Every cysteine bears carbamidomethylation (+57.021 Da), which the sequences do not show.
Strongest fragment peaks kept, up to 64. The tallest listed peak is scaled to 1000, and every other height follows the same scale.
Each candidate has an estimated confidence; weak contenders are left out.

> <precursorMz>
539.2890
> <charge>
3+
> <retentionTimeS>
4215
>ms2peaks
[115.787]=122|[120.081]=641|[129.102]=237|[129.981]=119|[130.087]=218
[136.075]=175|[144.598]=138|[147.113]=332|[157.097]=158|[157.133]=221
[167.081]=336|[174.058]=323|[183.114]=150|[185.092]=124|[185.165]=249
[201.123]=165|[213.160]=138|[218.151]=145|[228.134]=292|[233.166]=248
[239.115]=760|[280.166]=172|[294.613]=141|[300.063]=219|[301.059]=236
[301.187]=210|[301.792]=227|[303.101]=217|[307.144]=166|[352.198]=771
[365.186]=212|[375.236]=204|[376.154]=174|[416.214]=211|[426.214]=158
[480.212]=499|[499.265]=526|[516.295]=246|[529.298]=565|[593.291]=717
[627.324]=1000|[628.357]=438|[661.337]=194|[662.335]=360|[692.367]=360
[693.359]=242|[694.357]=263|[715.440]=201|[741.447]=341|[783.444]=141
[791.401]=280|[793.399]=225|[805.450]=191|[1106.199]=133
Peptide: THLFQPSLVLDM(ox)AK (0.99)
Modified residues: oxidation on M12 | Molecular formula: C73H118N18O21S | Mass error: +0.7 ppm | Intensity explained: 61% | Bonds covered: 11 of 13 | Protein's organism: Mus musculus | Observed mass: 1614.845 Da | Termini: one end was not made by the enzyme | Residues the ladder does not order: T1-H2, P6-S7
Ion assignments:
mz,ion
147.113,y1+
218.151,y2+
365.186,y3+
480.212,y4+
593.291,y5+
692.367,y6+
805.450,y7+
239.115,b2+
352.198,b3+
499.265,b4+
627.324,b5+
129.102,y1-H2O+
130.087,y1-NH3+
201.123,y2-NH3+
301.187,y3-CH4SO+
416.214,y4-CH4SO+
529.298,y5-CH4SO+
741.447,y7-CH4SO+
793.399,b7-H2O+
157.097,internal PS-CO
167.081,internal PS-H2O
185.092,internal PS
185.165,internal LV-CO
213.160,internal LV
376.154,internal LDM(ox)
120.081,imm. F

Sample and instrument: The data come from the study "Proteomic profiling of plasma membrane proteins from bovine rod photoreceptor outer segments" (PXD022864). Species in the dataset: Bos taurus and Mus musculus. Sample conditions: material: retina serial section; section number: 5. Proteolysis was carried out with trypsin. Peptides were fragmented with HCD and the spectra were recorded on Q Exactive HF.